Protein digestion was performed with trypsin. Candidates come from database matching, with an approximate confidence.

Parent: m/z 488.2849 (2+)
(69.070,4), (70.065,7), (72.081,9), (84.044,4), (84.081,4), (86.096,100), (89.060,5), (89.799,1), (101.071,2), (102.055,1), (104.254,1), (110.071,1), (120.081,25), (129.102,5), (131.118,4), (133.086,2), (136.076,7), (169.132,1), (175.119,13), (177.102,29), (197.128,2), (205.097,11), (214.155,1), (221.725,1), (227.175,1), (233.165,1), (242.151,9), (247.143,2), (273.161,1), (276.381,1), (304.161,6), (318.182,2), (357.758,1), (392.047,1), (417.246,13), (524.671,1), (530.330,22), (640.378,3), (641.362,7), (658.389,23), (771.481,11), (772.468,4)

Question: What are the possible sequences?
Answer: GFIQILER (near certain)

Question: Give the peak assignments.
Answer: 84.044 = imm(E-18), 86.096 = imm(L/I), 101.071 = imm(Q), 102.055 = imm(E), 120.081 = imm(F), 175.119 = y(1), 177.102 = a(2), 205.097 = b(2), 214.155 = internal IQ-28, 227.175 = internal IL, 242.151 = internal IQ, 304.161 = y(2), 318.182 = b(3), 417.246 = y(3), 530.330 = y(4), 640.378 = y(5)-18, 641.362 = y(5)-17, 658.389 = y(5)